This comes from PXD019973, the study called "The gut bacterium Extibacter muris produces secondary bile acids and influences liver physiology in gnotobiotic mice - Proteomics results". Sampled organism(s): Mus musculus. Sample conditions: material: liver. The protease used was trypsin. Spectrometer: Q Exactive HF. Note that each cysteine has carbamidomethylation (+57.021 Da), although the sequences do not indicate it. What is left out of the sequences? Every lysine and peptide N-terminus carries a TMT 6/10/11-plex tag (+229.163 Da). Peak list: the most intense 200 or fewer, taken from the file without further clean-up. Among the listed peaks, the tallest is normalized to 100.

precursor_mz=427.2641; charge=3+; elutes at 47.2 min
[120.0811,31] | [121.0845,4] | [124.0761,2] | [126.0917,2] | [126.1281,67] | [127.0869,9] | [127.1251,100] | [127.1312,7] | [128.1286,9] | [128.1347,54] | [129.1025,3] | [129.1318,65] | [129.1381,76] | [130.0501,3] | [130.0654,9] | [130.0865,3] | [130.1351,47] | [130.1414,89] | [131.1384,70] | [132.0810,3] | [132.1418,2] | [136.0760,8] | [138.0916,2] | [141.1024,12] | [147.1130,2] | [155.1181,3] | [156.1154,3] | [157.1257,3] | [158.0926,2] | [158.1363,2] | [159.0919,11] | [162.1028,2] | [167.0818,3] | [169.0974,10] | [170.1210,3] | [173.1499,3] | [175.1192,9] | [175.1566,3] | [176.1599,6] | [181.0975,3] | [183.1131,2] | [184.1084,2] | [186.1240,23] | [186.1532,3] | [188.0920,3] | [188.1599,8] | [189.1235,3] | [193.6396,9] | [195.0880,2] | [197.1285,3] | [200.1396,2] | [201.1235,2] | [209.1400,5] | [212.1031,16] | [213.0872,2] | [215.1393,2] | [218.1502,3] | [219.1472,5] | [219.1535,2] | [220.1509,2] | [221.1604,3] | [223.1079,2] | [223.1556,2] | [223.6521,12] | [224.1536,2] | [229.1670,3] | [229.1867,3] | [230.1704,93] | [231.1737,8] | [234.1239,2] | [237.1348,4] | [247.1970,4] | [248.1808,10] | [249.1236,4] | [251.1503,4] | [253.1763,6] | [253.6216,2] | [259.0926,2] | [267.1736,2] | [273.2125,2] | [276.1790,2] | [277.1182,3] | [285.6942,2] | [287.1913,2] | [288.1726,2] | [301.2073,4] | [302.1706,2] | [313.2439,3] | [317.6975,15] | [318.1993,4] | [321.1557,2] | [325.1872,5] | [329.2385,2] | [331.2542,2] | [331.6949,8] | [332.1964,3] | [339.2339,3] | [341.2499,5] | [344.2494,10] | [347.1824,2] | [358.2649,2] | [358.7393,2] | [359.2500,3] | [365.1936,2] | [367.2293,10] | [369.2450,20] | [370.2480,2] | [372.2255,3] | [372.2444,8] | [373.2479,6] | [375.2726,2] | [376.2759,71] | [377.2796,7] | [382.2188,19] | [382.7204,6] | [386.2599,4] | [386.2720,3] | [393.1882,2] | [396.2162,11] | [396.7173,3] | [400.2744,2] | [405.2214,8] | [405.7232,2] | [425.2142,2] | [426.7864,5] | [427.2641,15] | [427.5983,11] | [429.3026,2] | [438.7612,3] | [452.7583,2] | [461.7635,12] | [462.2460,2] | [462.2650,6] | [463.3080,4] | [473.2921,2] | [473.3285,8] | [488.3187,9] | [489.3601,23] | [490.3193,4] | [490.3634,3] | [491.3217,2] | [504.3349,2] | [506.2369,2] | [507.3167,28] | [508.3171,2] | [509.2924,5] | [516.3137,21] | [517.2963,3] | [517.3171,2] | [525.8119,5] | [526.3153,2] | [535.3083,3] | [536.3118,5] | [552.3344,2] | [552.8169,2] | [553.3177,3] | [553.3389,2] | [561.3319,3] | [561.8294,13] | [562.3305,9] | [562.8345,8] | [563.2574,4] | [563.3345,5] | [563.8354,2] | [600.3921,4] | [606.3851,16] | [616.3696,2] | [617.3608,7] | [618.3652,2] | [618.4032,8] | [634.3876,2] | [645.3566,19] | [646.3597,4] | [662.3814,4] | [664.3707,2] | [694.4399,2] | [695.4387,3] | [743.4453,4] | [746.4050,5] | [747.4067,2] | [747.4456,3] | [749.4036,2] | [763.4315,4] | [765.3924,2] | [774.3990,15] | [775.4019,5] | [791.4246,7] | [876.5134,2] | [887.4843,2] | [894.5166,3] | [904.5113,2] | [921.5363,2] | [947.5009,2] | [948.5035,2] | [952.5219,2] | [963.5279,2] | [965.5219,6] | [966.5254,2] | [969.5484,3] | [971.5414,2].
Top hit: ALM[+15.9949]TELK
Probability correct: 0.90
Mods: oxidation on M3 | Elemental formula: C51[13C]8H104N10[15N]2O16S | Theoretical neutral mass: 1278.7623 Da | Backbone bonds with an ion: 5 of 6 | Neutral mass: 1278.770 Da | Residues the ladder does not order: L2-M3
Annotated peaks: 127.1251 -> reporter, 230.1704 -> whole tag, 130.1414 -> reporter, 129.1381 -> reporter, 376.2759 -> y(1), 131.1384 -> reporter, 126.1281 -> reporter, 129.1318 -> reporter, 128.1347 -> reporter, 130.1351 -> reporter, 489.3601 -> y(2), 427.2641 -> precursor+++, 427.5983 -> precursor+++ isotope, 128.1286 -> reporter, 231.1737 -> whole tag isotope, 618.4032 -> y(3), 377.2796 -> y(1) isotope, 791.4246 -> b(5), 127.1312 -> reporter, 662.3814 -> b(4), 301.2073 -> b(1), 600.3921 -> y(3)-H2O, 561.3319 -> b(3), 359.2500 -> y(1)-NH3, 490.3634 -> y(2) isotope, 132.1418 -> reporter isotope, 273.2125 -> a(1), 358.2649 -> y(1)-H2O